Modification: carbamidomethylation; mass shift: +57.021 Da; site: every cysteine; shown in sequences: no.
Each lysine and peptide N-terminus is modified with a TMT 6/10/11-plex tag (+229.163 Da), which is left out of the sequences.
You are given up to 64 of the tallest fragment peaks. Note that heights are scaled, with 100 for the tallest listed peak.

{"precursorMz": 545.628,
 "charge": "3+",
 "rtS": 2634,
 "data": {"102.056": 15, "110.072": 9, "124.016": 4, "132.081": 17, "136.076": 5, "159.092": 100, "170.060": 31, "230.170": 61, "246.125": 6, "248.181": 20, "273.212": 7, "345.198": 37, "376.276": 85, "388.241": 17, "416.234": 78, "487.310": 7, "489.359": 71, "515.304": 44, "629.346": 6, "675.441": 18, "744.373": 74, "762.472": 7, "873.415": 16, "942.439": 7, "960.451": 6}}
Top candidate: DAVNDESWLK (very strong)
Elemental formula: C67[13C]8H117N15[15N]2O23 | Calculated mass: 1633.8717 Da | Share of listed intensity explained: 87% | From protein: Malate dehydrogenase (mdh1aa, A0A8M1P861) | Protein positions: 211-220 | Species: Danio rerio | Observed mass: 1633.862 Da
Fragment matches:
ion	m/z
imm(E)	102.056
imm(W)	159.092
intact tag	230.170
b1	345.198
y1	376.276
a2	388.241
b2	416.234
a3	487.310
y2	489.359
b3	515.304
b4	629.346
y3	675.441
b5	744.373
y4	762.472
b6	873.415
b7-18	942.439
b7	960.451

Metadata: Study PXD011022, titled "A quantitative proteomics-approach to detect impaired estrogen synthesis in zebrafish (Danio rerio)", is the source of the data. The biological material was derived from Danio rerio. Conditions of this sample: material: liver; time: 21 days exposure. Proteins were subjected to digestion with trypsin. Instrument of acquisition: Q Exactive.